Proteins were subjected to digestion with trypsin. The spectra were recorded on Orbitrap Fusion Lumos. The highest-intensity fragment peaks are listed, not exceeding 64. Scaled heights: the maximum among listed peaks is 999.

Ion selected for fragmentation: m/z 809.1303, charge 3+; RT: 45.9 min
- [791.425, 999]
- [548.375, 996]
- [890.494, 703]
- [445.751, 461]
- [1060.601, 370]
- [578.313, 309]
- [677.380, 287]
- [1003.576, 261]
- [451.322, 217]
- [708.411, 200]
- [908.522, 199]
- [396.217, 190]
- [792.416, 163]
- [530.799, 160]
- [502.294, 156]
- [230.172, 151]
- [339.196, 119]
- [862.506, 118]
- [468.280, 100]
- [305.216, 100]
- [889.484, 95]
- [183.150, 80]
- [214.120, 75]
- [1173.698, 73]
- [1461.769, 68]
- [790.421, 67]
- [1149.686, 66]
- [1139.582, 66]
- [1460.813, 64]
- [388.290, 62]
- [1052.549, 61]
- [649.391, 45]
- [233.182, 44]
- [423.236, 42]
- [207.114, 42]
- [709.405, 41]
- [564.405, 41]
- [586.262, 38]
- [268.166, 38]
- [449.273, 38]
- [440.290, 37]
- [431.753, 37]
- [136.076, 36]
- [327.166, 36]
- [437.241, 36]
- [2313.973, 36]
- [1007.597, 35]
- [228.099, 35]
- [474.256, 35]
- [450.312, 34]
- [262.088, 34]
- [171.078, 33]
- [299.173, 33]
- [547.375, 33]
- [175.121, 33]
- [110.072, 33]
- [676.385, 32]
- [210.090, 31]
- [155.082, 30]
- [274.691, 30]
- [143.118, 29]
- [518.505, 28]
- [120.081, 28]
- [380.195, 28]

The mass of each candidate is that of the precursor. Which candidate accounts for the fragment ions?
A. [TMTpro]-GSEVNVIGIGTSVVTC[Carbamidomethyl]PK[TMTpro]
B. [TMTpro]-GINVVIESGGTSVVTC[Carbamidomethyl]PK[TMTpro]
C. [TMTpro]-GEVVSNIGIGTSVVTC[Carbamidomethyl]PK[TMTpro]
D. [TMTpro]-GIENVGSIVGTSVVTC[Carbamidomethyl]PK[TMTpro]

Answer: A

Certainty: confident, 99%
Labelled peaks: 451.322 y1 | 548.375 y2 | 274.691 y2++ | 708.411 y3 | 908.522 y5 | 1007.597 y6 | 449.273 b2 | 578.313 b3 | 677.380 b4 | 791.425 b5 | 890.494 b6 | 1003.576 b7 | 1060.601 b8 | 649.391 a4 | 214.120 internal VN | 262.088 internal TC[Carbamidomethyl] | 305.216 intact tag